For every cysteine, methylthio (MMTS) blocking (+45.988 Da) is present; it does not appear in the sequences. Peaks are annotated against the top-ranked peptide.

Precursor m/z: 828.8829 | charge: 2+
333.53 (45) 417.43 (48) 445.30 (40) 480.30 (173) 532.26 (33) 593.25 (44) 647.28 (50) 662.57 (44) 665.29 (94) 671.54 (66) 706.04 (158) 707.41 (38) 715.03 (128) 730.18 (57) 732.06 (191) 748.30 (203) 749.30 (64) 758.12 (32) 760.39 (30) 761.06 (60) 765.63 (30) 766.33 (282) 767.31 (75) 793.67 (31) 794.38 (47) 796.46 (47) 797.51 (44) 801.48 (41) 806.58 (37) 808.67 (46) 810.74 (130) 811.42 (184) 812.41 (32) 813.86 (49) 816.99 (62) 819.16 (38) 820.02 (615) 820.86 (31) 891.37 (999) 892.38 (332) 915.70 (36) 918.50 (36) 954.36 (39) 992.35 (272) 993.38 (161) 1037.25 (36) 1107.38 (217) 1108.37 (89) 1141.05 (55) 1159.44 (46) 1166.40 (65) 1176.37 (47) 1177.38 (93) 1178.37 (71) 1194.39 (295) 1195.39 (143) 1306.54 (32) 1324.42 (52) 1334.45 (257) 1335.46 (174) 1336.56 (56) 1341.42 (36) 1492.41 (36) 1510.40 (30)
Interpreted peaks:
480.30,y4
593.25,y5 +I
707.41,y6 +N
794.38,y7 +S
891.37,y8 +P
992.35,y9 +T
1107.38,y10 +D
1194.39,y11 +S
1341.42,y12 +F
715.03,y13++ +S
665.29,b6
766.33,b7 +T
1177.38,b11
1510.40,b14 +FGE
1176.37,y11-H2O
445.30,b4-H2O
532.26,b5-H2O
647.28,b6-H2O
748.30,b7-H2O
1159.44,b11-H2O
1306.54,b12-H2O
1492.41,b14-H2O
820.02,prec-H2O++
749.30,b7-H2O isotope
767.31,b7 isotope
892.38,y8 isotope
993.38,y9 isotope
1108.37,y10 isotope
1178.37,b11 isotope
1195.39,y11 isotope
Proposed sequence: LDSFSDTPSNIFGEK
Posterior probability: 90%
Mods: none
Molecular formula: C73H109N17O27
Calculated monoisotopic mass: 1655.7679 Da
Intensity explained: 67%
Backbone bonds with an ion: 11 of 14
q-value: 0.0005
Protein: Nucleolar protein 56 (BEMITA_LOCUS5273, A0A9P0G071)
Protein's organism: Bemisia tabaci
Neutral mass: 1655.751 Da

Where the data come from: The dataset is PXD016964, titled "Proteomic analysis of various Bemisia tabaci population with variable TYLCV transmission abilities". The sample analysed here came from Bemisia tabaci. Experimental condition: material: whole adult insects; medium: cotton seedlings. Proteins were cut into peptides with trypsin. Instrument = LTQ Orbitrap Velos. Fragment tolerance: 0.5 m/z.